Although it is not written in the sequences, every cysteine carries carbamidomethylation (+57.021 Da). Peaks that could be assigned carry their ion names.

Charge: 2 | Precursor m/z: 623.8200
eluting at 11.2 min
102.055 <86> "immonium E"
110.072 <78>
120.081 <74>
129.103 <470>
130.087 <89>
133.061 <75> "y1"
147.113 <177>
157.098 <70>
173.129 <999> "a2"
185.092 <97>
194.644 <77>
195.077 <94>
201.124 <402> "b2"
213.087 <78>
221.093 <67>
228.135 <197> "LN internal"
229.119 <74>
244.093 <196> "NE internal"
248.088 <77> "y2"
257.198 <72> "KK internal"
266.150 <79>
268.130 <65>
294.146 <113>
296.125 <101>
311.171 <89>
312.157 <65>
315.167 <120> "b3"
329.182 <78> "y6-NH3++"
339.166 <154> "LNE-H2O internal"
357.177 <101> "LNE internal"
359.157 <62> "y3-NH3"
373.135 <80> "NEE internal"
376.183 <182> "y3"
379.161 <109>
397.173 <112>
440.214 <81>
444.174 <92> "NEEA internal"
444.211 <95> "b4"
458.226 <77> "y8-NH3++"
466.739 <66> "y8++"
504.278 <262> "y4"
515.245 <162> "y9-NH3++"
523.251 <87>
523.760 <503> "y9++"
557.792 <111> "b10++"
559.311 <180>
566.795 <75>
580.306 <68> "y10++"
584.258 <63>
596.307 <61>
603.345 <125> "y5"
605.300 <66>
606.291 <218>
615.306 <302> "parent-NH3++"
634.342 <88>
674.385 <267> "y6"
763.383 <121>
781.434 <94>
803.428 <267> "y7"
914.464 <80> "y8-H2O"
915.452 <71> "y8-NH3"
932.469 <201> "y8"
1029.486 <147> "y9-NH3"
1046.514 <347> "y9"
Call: SLNEEAVKKDN
Estimated probability: 0.99
Modifications: none | Theoretical neutral mass: 1245.6201 Da | Precursor error: +4.3 ppm | Matched intensity: 65% | Protein: Alpha-2-macroglobulin (A2M, P01023) | Location: 1169-1179 | Taxon: Homo sapiens | Neutral mass: 1245.625 Da

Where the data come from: The sample was sourced from Homo sapiens. Experimental condition: material: blood plasma; clinical group: obesity; extract: undepleted plasma digest. Precursor fragmentation: HCD.